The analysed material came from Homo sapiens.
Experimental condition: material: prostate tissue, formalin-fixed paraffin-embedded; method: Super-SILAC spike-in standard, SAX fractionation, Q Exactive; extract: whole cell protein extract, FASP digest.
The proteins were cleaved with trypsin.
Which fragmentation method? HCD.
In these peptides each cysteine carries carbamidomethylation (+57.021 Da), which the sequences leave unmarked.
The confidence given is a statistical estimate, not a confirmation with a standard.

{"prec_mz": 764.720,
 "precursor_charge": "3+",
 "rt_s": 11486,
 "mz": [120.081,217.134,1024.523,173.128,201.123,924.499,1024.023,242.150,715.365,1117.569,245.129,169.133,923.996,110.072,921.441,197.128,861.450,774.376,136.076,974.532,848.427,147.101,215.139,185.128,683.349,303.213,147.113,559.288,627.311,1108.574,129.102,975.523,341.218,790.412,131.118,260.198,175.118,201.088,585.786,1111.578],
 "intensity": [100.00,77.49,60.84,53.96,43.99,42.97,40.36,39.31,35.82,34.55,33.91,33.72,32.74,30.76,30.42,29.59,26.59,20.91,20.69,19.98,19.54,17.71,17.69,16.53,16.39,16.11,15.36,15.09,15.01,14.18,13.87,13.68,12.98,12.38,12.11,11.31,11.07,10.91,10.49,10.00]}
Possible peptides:
- FPPATENFLYHLAAAEQMLK as its M+1 isotope, probability 75%
- FPPATEN(deam)FLYHLAAAEQMLK, probability 15%
Annotated peaks (first sequence): 110.07 -> Imm-H, 120.08 -> Imm-F, 129.10 -> y1-H2O, 136.08 -> Imm-Y, 147.11 -> y1, 217.13 -> a2, 245.13 -> b2, 260.20 -> y2, 715.37 -> y19(3+), 790.41 -> y7, 861.45 -> y8, 974.53 -> y9, 1024.02 -> y18(2+), 1024.52 -> y18(2+) isotope, 1111.58 -> y10